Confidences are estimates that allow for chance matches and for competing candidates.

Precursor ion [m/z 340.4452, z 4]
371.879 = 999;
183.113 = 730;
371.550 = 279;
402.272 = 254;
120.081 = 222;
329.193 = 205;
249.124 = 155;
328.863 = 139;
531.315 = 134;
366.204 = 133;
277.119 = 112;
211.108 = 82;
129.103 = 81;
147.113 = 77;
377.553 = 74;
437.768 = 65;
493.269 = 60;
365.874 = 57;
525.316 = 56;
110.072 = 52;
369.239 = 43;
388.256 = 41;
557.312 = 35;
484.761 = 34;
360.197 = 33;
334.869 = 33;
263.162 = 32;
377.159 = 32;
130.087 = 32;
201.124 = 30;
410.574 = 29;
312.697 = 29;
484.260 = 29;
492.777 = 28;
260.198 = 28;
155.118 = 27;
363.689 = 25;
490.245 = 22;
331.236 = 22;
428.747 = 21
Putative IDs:
* EVQQHLVHLQK	confident
Modified residues: none | Molecular formula: C60H99N19O17 | Mass error: +3.7 ppm | Backbone bonds with an ion: 9 of 10 | Protein match: Coiled-coil domain-containing protein 40 (CCDC40, Q4G0X9) | Protein positions: 333-343 | Organism: Homo sapiens | Residues the ladder does not order: L9-Q10
Annotation:
371.879 = 999 = unassigned;
183.113 = 730 = unassigned;
371.550 = 279 = unassigned;
402.272 = 254 = unassigned;
120.081 = 222 = unassigned;
329.193 = 205 = unassigned;
249.124 = 155 = unassigned;
328.863 = 139 = unassigned;
531.315 = 134 = unassigned;
366.204 = 133 = unassigned;
277.119 = 112 = unassigned;
211.108 = 82 = b2-H2O;
129.103 = 81 = y1-H2O;
147.113 = 77 = y1;
377.553 = 74 = y9³⁺;
437.768 = 65 = y7²⁺;
493.269 = 60 = unassigned;
365.874 = 57 = unassigned;
525.316 = 56 = y4;
110.072 = 52 = imm(H);
369.239 = 43 = y6²⁺;
388.256 = 41 = y3;
557.312 = 35 = y9-NH3²⁺;
484.761 = 34 = unassigned;
360.197 = 33 = unassigned;
334.869 = 33 = y8³⁺;
263.162 = 32 = y4²⁺;
377.159 = 32 = unassigned;
130.087 = 32 = y1-NH3;
201.124 = 30 = a2;
410.574 = 29 = y10³⁺;
312.697 = 29 = y5²⁺;
484.260 = 29 = unassigned;
492.777 = 28 = unassigned;
260.198 = 28 = unassigned;
155.118 = 27 = unassigned;
363.689 = 25 = unassigned;
490.245 = 22 = unassigned;
331.236 = 22 = unassigned;
428.747 = 21 = unassigned

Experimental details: The sample comes from Homo sapiens. Fragmentation technique: HCD.